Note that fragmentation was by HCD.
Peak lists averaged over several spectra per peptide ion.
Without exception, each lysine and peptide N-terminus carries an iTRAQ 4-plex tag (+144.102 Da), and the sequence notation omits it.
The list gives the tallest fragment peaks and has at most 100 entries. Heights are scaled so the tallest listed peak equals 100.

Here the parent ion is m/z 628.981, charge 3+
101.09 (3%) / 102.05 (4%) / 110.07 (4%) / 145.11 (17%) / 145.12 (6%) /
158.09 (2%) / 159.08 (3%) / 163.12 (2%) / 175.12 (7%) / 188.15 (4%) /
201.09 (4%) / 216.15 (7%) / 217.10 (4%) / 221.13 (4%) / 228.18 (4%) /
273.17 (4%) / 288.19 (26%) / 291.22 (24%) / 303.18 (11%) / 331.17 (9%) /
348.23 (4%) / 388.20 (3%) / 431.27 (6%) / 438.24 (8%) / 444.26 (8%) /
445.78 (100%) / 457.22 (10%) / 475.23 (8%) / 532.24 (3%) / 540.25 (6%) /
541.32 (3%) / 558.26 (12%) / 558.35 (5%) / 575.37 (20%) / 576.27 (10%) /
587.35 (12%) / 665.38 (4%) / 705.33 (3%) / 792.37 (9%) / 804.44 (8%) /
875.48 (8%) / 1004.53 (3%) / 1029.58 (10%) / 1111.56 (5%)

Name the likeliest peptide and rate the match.
ADGSTFSAEAGGDQRK - high

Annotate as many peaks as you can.
ion	m/z
y3²⁺	288.19
y1	291.22
y3	575.37
whole tag	145.11
b5-H2O	558.26
a2	303.18
b4-H2O	457.22
b5	576.27
b2	331.17
b7-H2O	792.37
y7²⁺	438.24
y7	875.48
y6	804.44
b4	475.23
b1	216.15
y3-NH3	558.35
int AE	201.09
a1	188.15
imm. E	102.05
b6-H2O	705.33
int SA	159.08
b3	388.20
y8	1004.53